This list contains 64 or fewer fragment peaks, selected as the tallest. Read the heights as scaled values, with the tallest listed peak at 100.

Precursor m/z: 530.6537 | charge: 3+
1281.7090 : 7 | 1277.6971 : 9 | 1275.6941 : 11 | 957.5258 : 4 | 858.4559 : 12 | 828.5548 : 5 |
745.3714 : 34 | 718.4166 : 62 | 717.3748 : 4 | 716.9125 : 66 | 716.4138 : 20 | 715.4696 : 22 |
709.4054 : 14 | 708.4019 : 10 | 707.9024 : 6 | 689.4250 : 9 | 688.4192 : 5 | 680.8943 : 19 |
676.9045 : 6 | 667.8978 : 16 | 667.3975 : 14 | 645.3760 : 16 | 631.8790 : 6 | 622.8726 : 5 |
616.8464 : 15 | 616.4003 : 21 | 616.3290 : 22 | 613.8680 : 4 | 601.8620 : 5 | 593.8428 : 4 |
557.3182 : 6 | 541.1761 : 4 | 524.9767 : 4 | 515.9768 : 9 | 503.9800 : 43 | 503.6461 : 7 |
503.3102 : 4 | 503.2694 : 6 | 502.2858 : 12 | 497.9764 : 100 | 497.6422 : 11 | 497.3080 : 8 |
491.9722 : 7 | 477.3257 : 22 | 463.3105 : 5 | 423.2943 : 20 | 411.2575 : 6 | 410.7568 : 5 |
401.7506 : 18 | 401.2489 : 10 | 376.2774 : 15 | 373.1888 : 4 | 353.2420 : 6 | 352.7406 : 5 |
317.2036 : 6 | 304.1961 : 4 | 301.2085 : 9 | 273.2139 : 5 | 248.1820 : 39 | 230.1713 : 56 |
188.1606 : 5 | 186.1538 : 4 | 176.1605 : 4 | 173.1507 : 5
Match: [TMT6plex]-ASNNELVRTK[TMT6plex] (prob. 0.99)
PTMs: a TMT 6/10/11-plex tag on the N-terminus and a TMT 6/10/11-plex tag on K10
Formula: C62[13C]8H122N18[15N]2O21
Theoretical neutral mass: 1588.9302 Da
Cleavages seen: 9 of 9
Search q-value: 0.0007
Protein match: Small ribosomal subunit protein eS8 (RPS8, P62241)
Specificity: one end was not made by the enzyme
Order not fixed by the main ion series: none
Labelled peaks: {"230.17": "tag ion", "273.21": "a1", "301.21": "b1", "376.28": "y1", "423.29": "y5^2+", "477.33": "y2", "502.29": "b3", "524.98": "precursor-NH3^3+", "557.32": "b8^2+", "601.86": "y8^2+", "616.33": "b4", "616.40": "y3-NH3", "645.38": "y9^2+", "715.47": "y4-NH3", "717.37": "a5", "745.37": "b5", "828.55": "y5-NH3", "858.46": "b6", "957.53": "b7"}

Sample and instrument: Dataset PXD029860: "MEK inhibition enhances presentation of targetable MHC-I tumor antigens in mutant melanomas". Sampled organism(s): Homo sapiens. The study asks how MEK inhibition changes the repertoire of MHC-I-presented peptides in NRAS or BRAF mutant melanoma cell lines. Quantitative immunopeptidomics, with ubiquitination and protein expression profiling, compared MEK inhibitor-treated cells with controls to find upregulated tumor antigens that can then be targeted with pMHC-specific T cell engagers and antibody drug conjugates. Conditions of this sample: strain: SK-MEL-28; material: melanoma cells. Peptides were generated by digestion with trypsin. The peptide ions were fragmented by HCD; the mass spectrometer was Orbitrap Exploris 480.